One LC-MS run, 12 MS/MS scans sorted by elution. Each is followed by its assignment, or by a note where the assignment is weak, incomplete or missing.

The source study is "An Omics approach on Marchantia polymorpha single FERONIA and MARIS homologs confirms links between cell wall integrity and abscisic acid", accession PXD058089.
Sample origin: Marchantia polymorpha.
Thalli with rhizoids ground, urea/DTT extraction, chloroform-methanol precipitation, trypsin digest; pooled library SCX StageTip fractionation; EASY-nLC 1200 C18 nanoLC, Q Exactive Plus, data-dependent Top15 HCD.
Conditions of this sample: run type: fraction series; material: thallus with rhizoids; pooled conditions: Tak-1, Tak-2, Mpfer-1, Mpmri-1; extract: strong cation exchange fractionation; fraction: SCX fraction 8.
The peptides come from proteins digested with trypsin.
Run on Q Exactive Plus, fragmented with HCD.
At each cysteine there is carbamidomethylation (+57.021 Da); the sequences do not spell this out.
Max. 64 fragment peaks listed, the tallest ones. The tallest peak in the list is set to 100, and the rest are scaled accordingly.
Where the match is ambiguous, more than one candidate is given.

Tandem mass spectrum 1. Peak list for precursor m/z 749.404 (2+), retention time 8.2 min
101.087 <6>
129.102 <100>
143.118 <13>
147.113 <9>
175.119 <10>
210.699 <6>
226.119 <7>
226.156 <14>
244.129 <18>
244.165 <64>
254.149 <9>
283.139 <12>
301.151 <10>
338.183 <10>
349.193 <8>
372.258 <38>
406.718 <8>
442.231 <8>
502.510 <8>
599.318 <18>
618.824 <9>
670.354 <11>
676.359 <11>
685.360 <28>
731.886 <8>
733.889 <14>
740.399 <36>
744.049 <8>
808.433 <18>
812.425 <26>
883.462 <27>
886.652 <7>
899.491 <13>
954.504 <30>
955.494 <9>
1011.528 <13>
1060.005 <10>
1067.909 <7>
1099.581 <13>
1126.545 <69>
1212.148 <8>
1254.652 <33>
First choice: no reliable match

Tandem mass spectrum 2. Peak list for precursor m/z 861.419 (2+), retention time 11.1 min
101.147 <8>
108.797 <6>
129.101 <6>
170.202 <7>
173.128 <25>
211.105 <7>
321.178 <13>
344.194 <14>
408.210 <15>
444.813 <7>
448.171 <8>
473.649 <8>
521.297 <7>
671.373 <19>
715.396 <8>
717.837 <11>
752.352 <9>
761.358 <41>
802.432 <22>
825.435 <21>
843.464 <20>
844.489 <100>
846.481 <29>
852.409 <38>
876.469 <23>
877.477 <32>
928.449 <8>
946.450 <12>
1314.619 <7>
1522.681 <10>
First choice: SISGTSDKNSSHLSSSK [90%]
Fragment assignments:
129.101,y1-H2O+
173.128,a2+
321.178,y3+
408.210,y4+
521.297,y5+
717.837,y14++
752.352,y15-H2O++
761.358,y15++
852.409,precursor-H2O++
928.449,y9-H2O+
946.450,y9+
1314.619,b13+

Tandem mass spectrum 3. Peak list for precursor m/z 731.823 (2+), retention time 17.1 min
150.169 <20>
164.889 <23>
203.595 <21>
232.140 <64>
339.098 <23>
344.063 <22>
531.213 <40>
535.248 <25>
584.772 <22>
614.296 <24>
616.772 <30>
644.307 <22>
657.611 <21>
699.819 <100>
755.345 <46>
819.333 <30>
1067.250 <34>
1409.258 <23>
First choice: TEYHIHM(+15.99)TSDGR [90%]
Fragment assignments:
232.140,y2+
531.213,b4+
535.248,y5+
584.772,y10-CH4SO++
616.772,y10++
644.307,b5+
699.819,precursor-CH4SO++
755.345,y7-CH4SO+
819.333,y7+

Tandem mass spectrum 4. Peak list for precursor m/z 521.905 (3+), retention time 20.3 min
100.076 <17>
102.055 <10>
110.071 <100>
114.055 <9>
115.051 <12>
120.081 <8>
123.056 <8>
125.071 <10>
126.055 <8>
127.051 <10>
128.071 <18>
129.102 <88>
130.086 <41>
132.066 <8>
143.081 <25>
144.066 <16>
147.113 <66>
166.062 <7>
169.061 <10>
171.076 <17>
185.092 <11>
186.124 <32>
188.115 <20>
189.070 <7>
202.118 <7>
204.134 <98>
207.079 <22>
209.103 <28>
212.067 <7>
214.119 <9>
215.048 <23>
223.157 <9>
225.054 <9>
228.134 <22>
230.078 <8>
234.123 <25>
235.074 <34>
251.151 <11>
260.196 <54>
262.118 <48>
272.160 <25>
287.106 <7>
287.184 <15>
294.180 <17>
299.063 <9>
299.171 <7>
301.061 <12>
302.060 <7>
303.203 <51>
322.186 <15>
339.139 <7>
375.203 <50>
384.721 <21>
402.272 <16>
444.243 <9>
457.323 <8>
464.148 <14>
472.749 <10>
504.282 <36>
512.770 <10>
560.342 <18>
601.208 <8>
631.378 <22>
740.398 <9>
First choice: not identified

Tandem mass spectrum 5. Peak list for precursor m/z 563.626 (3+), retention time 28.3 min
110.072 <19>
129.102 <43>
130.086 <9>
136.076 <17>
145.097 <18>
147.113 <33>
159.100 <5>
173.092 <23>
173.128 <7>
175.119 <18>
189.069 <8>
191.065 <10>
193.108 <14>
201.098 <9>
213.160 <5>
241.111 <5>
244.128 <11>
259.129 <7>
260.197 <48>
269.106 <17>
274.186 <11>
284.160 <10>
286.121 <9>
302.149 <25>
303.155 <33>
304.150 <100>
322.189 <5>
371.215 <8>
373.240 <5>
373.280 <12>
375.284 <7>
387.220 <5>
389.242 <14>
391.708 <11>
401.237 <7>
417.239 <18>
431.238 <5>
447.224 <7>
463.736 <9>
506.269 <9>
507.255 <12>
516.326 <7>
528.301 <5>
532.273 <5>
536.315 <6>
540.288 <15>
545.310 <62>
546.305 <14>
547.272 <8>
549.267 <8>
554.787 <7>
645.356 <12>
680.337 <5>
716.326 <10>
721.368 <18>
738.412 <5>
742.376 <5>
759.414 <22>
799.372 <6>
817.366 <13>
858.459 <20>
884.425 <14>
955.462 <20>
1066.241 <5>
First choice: KVM(+15.99)EPDTINENVRK [90%]
Fragment assignments:
129.102,y1-H2O+
130.086,y1-NH3+
147.113,y1+
516.326,y4+
645.356,y5+
716.326,b6+
742.376,y6-NH3+
759.414,y6+
799.372,b7-H2O+
817.366,b7+

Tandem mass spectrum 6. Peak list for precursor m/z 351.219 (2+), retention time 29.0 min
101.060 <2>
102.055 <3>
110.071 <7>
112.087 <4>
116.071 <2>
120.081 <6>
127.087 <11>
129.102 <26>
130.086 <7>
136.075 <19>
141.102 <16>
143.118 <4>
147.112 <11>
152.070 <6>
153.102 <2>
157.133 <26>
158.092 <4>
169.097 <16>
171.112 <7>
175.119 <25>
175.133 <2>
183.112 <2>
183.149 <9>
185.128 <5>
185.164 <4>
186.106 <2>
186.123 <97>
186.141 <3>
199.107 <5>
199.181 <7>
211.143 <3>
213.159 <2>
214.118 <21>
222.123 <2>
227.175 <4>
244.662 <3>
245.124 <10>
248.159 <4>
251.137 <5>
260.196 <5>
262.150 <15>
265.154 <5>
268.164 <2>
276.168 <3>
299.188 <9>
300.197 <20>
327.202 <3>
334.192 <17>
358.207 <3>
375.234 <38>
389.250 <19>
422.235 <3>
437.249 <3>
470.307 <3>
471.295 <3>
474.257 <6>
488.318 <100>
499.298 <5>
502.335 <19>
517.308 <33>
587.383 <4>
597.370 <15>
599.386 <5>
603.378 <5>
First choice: unknown

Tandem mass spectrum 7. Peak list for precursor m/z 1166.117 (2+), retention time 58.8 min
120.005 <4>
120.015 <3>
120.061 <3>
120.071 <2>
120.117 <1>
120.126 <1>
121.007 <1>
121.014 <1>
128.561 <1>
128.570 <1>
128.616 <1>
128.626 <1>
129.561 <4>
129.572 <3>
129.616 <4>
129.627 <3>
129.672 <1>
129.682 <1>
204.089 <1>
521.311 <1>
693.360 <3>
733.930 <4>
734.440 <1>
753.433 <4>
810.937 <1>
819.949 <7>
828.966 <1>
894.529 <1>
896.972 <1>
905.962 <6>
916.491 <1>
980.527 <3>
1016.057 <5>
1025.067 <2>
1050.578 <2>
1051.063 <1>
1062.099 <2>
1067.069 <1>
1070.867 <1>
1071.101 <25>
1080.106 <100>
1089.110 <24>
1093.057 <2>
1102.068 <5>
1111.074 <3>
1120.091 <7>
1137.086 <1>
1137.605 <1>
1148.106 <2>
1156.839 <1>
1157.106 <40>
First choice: no reliable match

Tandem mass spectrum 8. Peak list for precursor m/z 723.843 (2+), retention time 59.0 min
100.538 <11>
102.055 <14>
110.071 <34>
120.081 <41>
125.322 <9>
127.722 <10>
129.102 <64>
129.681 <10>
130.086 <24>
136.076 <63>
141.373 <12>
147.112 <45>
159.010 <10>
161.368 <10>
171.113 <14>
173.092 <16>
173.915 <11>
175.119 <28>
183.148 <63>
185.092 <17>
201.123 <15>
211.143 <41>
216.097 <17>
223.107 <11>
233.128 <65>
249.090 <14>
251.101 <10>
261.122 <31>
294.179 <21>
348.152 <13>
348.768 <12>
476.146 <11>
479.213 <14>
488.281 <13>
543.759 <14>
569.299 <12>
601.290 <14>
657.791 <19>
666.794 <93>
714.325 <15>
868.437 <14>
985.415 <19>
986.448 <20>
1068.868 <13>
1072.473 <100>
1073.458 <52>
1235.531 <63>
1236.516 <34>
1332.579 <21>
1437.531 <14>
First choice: not identified

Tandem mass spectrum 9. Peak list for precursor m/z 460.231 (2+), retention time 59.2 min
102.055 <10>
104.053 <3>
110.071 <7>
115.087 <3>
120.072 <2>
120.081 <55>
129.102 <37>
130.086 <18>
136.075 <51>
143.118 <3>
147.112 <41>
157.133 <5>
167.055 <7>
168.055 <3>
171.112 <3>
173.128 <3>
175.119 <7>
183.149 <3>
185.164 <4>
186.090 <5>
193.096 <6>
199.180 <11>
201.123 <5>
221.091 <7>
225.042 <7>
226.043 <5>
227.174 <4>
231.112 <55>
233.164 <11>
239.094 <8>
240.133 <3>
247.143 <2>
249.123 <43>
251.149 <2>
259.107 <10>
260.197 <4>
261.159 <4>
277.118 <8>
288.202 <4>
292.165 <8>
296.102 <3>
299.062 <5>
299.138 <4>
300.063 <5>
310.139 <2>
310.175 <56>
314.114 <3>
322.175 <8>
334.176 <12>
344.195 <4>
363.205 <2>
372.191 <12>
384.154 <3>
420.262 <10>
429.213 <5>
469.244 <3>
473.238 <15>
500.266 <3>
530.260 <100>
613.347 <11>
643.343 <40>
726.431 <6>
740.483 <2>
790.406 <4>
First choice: EFLGYYK [99%]
Fragment assignments:
102.055,a1+
120.081,imm(F)
129.102,y1-H2O+
130.086,y1-NH3+
136.075,imm(Y)
143.118,internal-LG-CO
147.112,y1+
171.112,internal-LG
193.096,internal-GY-CO
221.091,internal-GY
233.164,internal-FL-CO
249.123,a2+
259.107,b2-H2O+
261.159,internal-FL
277.118,b2+
292.165,y2-H2O+
310.175,y2+
322.175,y5++
334.176,internal-LGY
372.191,b3-H2O+
384.154,internal-GYY
429.213,b4-H2O+
473.238,y3+
530.260,y4+
643.343,y5+
790.406,y6+

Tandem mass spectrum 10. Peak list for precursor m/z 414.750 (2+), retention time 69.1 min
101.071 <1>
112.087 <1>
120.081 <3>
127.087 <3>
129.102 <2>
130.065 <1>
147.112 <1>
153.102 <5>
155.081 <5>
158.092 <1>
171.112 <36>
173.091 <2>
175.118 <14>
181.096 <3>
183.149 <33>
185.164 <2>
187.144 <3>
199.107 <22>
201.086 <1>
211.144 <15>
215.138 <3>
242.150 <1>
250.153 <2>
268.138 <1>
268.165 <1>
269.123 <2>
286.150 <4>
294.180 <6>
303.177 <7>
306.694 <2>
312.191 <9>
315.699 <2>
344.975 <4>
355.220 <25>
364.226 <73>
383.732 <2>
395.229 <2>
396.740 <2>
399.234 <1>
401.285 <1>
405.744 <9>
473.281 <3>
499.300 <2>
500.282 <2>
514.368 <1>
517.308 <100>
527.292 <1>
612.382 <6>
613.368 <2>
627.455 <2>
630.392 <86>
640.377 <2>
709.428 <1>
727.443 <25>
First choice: no peptide assigned

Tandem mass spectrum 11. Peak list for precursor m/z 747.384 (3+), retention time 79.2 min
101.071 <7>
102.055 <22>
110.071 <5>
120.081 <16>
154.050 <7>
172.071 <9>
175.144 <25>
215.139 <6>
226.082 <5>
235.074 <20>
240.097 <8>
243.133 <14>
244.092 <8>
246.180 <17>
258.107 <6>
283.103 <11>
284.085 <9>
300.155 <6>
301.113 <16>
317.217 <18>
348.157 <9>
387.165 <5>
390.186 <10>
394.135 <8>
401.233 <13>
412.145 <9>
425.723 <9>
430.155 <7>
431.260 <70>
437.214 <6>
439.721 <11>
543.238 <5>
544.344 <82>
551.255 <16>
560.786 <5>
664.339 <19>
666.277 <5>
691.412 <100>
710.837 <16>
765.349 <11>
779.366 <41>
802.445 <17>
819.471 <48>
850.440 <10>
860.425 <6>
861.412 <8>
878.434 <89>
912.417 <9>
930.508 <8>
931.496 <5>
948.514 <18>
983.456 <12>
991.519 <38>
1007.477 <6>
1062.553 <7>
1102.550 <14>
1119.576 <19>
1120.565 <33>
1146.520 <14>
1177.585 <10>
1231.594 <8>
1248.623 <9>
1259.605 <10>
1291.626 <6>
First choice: unknown

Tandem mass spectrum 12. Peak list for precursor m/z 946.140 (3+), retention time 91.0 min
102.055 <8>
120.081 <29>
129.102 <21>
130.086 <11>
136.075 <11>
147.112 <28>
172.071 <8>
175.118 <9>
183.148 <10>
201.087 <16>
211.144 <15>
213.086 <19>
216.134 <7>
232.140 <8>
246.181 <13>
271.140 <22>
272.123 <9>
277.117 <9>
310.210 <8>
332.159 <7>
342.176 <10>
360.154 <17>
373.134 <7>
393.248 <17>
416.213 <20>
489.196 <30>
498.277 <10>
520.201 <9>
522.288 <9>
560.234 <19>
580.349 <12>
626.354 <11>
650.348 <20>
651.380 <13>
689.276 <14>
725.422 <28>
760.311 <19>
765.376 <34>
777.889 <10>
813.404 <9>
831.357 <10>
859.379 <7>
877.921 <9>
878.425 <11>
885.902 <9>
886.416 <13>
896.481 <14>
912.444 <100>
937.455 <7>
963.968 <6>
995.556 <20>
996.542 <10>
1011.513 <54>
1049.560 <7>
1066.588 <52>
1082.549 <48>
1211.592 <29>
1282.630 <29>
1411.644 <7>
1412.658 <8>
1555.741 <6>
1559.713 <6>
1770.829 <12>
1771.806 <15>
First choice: no confident match